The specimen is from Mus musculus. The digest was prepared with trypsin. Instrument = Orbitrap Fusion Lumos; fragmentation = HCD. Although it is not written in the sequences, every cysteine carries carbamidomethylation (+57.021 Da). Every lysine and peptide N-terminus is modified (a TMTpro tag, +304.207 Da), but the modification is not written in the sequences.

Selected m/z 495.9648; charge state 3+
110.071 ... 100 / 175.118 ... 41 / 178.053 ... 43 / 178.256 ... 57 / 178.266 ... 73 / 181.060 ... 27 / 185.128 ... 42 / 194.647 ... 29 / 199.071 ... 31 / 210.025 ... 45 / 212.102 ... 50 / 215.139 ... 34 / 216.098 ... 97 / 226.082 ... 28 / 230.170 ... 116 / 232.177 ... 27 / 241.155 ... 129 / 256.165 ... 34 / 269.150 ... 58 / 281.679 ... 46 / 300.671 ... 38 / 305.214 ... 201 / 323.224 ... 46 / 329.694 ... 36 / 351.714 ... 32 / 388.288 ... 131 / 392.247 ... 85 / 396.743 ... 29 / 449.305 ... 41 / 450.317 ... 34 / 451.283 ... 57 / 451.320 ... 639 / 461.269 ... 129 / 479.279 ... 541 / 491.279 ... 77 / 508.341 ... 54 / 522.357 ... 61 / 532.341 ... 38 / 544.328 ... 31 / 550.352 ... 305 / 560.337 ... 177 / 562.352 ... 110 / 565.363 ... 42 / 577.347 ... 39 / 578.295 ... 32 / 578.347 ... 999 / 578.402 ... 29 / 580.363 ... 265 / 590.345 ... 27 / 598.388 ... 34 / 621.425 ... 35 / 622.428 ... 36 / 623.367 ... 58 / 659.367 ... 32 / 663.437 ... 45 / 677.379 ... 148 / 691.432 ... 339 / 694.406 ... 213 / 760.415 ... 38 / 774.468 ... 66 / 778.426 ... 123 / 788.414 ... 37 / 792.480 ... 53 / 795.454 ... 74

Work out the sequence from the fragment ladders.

The uncharged mass of the precursor at m/z 495.9648 (3+) is 1484.873 Da.

y ladder, read from the C-terminal end, beginning with water plus a proton (19.018):
y1 451.320: +432.302 = K(+304.21)
y2 580.363: +129.043 = E
y3 694.406: +114.043 = N
y4 795.454: +101.048 = T
MH+ minus the last y ion: 690.43 = a stretch that the mass alone does not identify

Start at 1.007 (a proton) and follow the b series from the N-terminus:
b1 392.247: +391.240 = S with the terminal +304.21
b2 479.279: +87.032 = S
b3 578.347: +99.068 = V
b4 691.432: +113.085 = L/I
b5 792.480: +101.048 = T
Spacing between the final b ion and MH+ minus water: 675.39 = a stretch that the mass alone does not identify

Calculated mass 1484.870 Da; matched peptide SSVLTNEK. These steps cannot tell L from I.

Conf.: 0.99
Annotated peaks: y1 = 451.320, y2 = 580.363, y3 = 694.406, y4 = 795.454, b1 = 392.247, b2 = 479.279, b3 = 578.347, b4 = 691.432, b5 = 792.480, y2-H2O = 562.352, y2-H2O^2+ = 281.679, y3-NH3 = 677.379, y4-NH3 = 778.426, b2-H2O = 461.269, b3-H2O = 560.337, b5-H2O = 774.468, a2 = 451.283, a3 = 550.352, a4 = 663.437, internal LT = 215.139, internal TN = 216.098, intact tag = 305.214